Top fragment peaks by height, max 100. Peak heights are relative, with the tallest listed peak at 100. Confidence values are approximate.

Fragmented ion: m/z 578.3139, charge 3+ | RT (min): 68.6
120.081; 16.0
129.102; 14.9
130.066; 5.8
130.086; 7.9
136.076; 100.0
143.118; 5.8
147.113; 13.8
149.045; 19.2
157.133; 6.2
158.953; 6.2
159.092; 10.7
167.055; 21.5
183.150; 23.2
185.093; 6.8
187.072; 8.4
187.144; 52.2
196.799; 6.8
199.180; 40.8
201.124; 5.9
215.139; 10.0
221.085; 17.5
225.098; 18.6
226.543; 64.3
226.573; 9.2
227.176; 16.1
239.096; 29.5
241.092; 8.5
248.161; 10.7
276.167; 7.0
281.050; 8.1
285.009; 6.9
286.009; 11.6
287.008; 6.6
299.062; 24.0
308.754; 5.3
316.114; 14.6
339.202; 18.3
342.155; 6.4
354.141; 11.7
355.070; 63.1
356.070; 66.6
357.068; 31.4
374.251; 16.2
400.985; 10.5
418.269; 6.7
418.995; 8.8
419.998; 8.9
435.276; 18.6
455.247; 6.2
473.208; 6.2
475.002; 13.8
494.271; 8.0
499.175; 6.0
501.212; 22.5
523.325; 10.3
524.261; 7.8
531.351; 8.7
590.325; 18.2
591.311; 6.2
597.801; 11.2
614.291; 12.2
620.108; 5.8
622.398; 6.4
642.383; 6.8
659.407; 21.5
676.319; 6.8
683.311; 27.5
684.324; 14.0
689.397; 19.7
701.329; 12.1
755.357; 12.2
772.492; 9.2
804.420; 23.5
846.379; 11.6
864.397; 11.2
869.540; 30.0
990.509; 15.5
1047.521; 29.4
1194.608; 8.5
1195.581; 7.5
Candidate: HSEFISYPIQLAVTK (confidence 0.99)
Theoretical neutral mass: 1731.9196 Da | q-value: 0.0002 | Residues whose order the peaks leave open: H1-S2, A12-V13
Assigned peaks: 120.08: Imm-F | 129.10: y1-H2O | 130.09: y1-NH3 | 136.08: Imm-Y | 147.11: y1 | 201.12: y4-NH3^2 | 225.10: b2 | 248.16: y2 | 339.20: int PIQ | 342.16: b6-H2O^2 | 354.14: b3 | 418.27: y4 | 435.28: y8^2 | 501.21: b4 | 523.33: int PIQLA | 531.35: y5 | 614.29: b5 | 642.38: y6-NH3 | 659.41: y6 | 683.31: b6-H2O | 701.33: b6 | 772.49: y7 | 846.38: b7-H2O | 864.40: b7 | 869.54: y8
Looks chimeric with: ILADEFGWDVTDARK/3 at m/z 579.29, with 227.18: b2 | 374.25: y3 | 590.33: y5 | 689.40: y6 | 804.42: y7 | 1047.52: y9

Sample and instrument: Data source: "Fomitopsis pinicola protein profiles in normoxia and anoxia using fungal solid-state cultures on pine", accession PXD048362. This sample is of Fomitopsis pinicola origin. Proteolysis was carried out with trypsin. Acquisition instrument: Orbitrap Exploris 480.